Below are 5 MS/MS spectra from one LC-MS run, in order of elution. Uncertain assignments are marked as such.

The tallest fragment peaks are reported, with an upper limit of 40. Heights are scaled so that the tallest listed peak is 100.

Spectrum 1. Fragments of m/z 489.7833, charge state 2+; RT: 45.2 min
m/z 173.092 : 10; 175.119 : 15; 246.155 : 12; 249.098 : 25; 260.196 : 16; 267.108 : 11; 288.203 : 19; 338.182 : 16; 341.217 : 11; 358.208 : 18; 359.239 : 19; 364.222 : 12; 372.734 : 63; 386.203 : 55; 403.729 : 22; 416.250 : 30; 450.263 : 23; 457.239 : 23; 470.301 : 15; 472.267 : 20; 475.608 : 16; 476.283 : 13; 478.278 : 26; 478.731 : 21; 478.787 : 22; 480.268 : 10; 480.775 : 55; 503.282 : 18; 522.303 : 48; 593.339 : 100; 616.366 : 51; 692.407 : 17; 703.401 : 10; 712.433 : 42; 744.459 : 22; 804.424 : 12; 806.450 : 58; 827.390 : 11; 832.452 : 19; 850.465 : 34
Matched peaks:
372.734,y6++
480.775,precursor-H2O++
616.366,y5+
416.250,y7++
744.459,y6+
832.452,b7+
503.282,y4+
260.196,y2+
476.283,b4+
364.222,y6-NH3++
Proposed peptide: FSKLENLK (probable)

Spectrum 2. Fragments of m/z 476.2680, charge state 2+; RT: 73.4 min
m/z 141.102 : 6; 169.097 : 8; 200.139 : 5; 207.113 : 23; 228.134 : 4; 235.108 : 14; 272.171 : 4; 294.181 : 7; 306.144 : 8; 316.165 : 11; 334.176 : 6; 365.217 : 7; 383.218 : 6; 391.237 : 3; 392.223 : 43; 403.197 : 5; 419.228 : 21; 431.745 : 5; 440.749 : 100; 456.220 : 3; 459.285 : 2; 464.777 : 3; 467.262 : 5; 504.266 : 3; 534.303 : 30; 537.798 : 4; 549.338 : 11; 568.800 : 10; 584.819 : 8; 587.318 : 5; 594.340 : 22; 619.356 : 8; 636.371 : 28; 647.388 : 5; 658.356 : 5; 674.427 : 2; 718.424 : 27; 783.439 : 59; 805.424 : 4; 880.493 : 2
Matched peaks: no ion series assigned
Proposed peptide: unknown

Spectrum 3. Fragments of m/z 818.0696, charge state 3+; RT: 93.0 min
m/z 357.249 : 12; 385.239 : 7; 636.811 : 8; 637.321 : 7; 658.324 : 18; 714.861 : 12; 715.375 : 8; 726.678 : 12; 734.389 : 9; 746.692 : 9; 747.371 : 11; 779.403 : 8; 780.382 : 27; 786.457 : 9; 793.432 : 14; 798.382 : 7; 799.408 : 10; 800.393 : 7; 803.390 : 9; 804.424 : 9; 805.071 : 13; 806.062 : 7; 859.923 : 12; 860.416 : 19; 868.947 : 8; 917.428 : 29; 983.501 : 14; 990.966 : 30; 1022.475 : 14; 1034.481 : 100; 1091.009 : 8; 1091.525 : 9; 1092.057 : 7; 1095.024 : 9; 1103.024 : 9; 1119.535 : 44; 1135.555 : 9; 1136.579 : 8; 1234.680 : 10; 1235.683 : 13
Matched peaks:
1034.481,y19++
1119.535,y21++
990.966,y18++
917.428,y17++
793.432,y7+
859.923,y16++
357.249,a4+
746.692,y21+++
1095.024,b21-H2O++
1091.009,y20++
385.239,b4+
Proposed peptide: ITGISFDGGYAEFMVAPEHALAR (probable)

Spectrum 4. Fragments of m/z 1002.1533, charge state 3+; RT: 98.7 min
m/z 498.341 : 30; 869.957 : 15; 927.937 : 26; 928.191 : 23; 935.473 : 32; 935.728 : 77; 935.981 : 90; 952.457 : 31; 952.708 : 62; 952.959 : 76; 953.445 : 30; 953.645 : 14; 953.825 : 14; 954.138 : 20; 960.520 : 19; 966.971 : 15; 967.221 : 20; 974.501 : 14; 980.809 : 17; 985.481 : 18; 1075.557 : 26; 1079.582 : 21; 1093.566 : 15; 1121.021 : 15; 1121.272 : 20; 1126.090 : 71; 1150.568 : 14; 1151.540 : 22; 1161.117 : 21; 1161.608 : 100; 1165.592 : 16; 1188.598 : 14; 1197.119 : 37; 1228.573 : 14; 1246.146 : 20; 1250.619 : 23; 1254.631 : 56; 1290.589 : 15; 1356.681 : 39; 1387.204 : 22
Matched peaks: no ion series assigned
Proposed peptide: no peptide assigned

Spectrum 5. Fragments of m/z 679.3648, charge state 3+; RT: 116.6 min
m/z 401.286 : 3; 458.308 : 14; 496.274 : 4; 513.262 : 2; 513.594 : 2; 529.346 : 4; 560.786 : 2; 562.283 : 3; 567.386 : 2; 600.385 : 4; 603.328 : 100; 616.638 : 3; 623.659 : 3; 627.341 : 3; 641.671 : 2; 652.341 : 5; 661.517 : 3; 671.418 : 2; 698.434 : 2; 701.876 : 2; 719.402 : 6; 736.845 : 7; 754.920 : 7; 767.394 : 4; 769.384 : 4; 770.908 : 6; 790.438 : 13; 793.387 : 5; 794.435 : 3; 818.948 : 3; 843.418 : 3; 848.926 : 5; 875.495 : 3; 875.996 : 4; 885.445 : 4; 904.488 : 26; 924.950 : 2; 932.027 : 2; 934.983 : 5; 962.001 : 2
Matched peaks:
603.328,y17+++
904.488,y17++
770.908,y14++
496.274,b5+
818.948,y15-NH3++
641.671,y18+++
962.001,y18++
Proposed peptide: IDPGILEEAIASFTGLPHR (possible)

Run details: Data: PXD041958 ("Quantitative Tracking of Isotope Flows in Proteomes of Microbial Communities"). The sample: organism: acid mine drainage microbial community; material: biofilm; time: time point 0; setting: laboratory bioreactor, 40 °C, aerobic. The protein sample was treated with trypsin for digestion. Instrument and fragmentation method: LTQ Orbitrap Velos, CID.